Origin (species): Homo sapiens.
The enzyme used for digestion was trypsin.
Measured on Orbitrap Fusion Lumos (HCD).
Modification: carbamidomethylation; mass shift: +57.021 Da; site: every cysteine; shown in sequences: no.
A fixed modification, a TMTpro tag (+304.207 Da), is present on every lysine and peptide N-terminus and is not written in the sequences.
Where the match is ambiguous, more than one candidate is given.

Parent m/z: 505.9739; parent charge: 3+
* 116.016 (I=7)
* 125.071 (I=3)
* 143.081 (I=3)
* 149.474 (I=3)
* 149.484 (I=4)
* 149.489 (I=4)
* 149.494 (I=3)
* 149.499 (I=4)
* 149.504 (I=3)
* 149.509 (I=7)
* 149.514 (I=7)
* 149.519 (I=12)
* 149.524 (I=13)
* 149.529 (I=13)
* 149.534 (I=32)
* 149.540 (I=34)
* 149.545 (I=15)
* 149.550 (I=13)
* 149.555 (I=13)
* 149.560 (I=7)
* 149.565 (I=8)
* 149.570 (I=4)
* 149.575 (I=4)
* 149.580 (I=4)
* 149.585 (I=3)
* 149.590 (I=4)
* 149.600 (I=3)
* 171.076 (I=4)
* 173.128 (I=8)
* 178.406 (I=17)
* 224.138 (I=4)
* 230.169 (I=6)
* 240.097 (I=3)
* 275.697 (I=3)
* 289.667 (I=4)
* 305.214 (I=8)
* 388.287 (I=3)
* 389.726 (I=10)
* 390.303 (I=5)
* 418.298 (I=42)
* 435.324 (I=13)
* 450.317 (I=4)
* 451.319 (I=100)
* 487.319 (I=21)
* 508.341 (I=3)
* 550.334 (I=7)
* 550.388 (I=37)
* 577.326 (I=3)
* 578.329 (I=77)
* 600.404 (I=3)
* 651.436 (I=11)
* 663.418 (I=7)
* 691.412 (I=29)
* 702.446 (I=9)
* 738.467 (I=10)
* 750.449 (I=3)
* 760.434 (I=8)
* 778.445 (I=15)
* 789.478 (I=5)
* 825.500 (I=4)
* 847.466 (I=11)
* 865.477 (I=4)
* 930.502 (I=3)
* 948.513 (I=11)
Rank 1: LCLSSTVK
Confidence: 99%
Chemical formula: C54[13C]14H120N12[15N]4O19S | Precursor error: +0.7 ppm | Bonds covered: 7 of 7 | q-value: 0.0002 | Protein: Serine/threonine-protein kinase ULK1 (ULK1, O75385) | Protein positions: 926-933 | Neutral mass: 1514.900 Da | Order not fixed by the main ion series: none
Peak identities:
275.697  y(2)^2+
305.214  intact tag
390.303  a(1)
418.298  b(1)
451.319  y(1)
550.334  a(2)
550.388  y(2)
578.329  b(2)
651.436  y(3)
663.418  a(3)
691.412  b(3)
738.467  y(4)
750.449  a(4)
760.434  b(4)-H2O
778.445  b(4)
825.500  y(5)
847.466  b(5)-H2O
865.477  b(5)
948.513  b(6)-H2O